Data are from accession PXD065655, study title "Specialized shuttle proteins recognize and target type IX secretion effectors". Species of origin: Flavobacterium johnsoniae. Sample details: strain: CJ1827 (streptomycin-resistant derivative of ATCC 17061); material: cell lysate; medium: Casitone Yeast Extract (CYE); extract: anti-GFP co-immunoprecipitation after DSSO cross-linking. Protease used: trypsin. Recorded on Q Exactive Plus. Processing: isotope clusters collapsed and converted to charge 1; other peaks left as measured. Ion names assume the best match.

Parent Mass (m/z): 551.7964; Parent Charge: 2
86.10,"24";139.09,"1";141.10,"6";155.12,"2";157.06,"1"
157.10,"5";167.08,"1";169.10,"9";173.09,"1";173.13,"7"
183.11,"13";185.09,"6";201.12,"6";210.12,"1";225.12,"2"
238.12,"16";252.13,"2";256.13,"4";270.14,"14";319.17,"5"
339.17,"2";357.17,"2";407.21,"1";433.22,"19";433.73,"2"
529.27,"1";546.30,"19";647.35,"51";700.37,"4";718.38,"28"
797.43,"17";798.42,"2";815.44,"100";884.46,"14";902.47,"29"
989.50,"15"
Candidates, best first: none found
Measured neutral mass: 1101.578 Da